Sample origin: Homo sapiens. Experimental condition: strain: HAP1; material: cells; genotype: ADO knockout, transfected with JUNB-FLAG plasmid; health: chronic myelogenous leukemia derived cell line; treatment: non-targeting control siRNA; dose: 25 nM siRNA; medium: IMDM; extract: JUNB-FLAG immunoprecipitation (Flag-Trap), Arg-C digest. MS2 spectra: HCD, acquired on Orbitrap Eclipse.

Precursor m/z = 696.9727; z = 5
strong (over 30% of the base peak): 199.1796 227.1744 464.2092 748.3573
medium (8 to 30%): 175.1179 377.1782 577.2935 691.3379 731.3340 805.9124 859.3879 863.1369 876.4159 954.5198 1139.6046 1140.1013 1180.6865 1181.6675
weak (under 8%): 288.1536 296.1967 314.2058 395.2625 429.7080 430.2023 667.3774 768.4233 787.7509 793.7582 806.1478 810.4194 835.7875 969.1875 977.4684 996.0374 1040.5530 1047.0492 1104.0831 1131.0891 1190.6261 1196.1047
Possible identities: {"IISVTPVKNIDPVKNKEINSDQATQGNISSDR": "fairly high"}
Monoisotopic mass: 3479.8220 Da
Precursor error: +1.5 ppm
Explained intensity: 73%
Bond coverage: 11 of 31
Protein match: Sister chromatid cohesion protein PDS5 homolog A (PDS5A, Q29RF7)
Position in protein: 1204-1235
Measured neutral mass: 3479.827 Da
Order not fixed by the main ion series: V4-D11, P12-A23, S30-D31
Peak annotations: 464.21 = y4 | 199.18 = a2 | 748.36 = y7 | 227.17 = b2 | 577.29 = y5 | 876.42 = y8 | 1180.69 = b11 | 691.34 = y6 | 731.33 = y7-17 | 377.18 = y3 | 175.12 = y1 | 859.39 = y8-17 | 977.47 = y9 | 296.20 = b3-18 | 314.21 = b3 | 288.15 = int SVT | 395.26 = b4-18 | 429.71 = y8-18^2 | 667.38 = int PVKNID | 430.20 = y8-17^2